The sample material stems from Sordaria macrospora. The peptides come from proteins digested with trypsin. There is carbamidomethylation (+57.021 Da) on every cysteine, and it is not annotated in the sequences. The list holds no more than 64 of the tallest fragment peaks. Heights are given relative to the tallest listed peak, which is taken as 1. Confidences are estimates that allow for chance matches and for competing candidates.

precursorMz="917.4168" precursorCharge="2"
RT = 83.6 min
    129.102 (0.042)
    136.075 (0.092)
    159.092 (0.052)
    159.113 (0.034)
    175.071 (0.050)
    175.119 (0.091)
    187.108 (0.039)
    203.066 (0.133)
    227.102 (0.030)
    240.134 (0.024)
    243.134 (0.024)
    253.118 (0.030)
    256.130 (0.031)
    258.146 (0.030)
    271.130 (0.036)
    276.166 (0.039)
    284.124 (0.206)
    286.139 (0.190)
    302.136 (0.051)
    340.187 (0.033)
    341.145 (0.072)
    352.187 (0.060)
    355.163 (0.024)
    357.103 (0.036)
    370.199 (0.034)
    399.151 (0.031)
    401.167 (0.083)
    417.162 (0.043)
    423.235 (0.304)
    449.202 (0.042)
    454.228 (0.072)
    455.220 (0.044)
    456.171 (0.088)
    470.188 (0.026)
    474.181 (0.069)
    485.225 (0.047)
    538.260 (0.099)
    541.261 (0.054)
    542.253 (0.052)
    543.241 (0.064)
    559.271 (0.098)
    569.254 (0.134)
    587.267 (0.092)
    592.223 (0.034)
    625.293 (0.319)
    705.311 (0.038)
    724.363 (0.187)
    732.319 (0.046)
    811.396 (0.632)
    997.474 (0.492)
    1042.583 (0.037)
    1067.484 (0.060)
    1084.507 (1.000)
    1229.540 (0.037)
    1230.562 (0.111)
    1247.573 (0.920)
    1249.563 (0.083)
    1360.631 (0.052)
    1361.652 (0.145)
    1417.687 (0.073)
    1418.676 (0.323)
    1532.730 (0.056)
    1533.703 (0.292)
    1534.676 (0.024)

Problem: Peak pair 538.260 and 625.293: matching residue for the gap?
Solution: With a residue mass of 87.032, serine (S) matches the gap of 87.033.

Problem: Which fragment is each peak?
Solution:
| m/z | ion |
|---|---|
| 175.119 | y1 |
| 276.166 | y2 |
| 423.235 | y3 |
| 538.260 | y4 |
| 625.293 | y5 |
| 724.363 | y6 |
| 811.396 | y7 |
| 997.474 | y8 |
| 1084.507 | y9 |
| 1247.573 | y10 |
| 1417.687 | y12 |
| 203.066 | b2 |
| 302.136 | b3 |
| 417.162 | b4 |
| 474.181 | b5 |
| 587.267 | b6 |
| 1067.484 | y9-17 |
| 284.124 | b3-18 |
| 399.151 | b4-18 |
| 456.171 | b5-18 |
| 569.254 | b6-18 |
| 732.319 | b7-18 |
| 175.071 | a2 |
| 559.271 | a6 |
| 159.113 | int SV-28 |
| 187.108 | int SV |
| 286.139 | int DGL |
| 449.202 | int DGLY |
| 136.075 | imm(Y) |
| 159.092 | imm(W) |

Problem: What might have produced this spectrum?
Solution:
  DSVDGLYSWSVSDFTR (0.99)

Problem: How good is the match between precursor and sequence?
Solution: From the calculated m/z, 917.4181, an error of -1.5 ppm follows.

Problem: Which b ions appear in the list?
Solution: b2, b3, b4, b5 and b6.

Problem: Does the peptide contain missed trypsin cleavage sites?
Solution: Count: 0.

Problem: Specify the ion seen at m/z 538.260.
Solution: The peak at m/z 538.260 is assigned to y4, which represents the last 4 residues (DFTR), charge 1+.